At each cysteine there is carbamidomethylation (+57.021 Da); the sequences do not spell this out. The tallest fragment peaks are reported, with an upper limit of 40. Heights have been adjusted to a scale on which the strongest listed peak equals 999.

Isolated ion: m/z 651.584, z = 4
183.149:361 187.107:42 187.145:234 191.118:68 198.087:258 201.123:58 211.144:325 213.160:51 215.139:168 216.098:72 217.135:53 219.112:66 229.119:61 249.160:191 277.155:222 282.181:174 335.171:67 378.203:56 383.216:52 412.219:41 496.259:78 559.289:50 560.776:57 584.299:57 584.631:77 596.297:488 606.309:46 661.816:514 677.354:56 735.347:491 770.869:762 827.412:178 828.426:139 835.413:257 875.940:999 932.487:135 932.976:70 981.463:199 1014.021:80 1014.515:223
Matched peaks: {"y3+ +HAR": 383.216, "y7+": 835.413, "y8++ +R": 496.259, "y9++ +E": 560.776, "y10++ +A": 596.297, "y11++ +M": 661.816, "y12++ +F": 735.347, "y13++ +A": 770.869, "y14++ +L": 827.412, "y15++ +P": 875.940, "y15+++": 584.299, "y16++ +L": 932.487, "y17++ +Y": 1014.021, "b3+ +GSA": 216.098, "b3-H2O+": 198.087, "b6-H2O+": 559.289, "internal LP-CO": 183.149, "internal TL-CO": 187.145, "internal AF-CO": 191.118, "internal LP": 211.144, "internal TL": 215.139, "internal AF": 219.112, "internal LY-CO": 249.160, "internal LY": 277.155, "internal PLA": 282.181, "internal TLY": 378.203, "y15+++ isotope": 584.631}
Sequence: GSAFTLYLPLAFMAERPPEEHAR - near certain, 99%
Mods: none | Bonds covered: 13 of 22 | Source protein: histidine kinase (MXAN_0712, Q1DEE3) | Taxon: Myxococcus xanthus | Neutral mass: 2602.307 Da | Residues whose order the peaks leave open: G1-A3, F4-L6, P17-E20, H21-R23

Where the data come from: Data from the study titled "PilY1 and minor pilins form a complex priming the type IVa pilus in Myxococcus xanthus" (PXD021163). This sample is of Myxococcus xanthus DK 1622 origin. The sample: strain: DK1622 derivative. The protease here was trypsin. Tandem mass spectra were obtained on Q Exactive.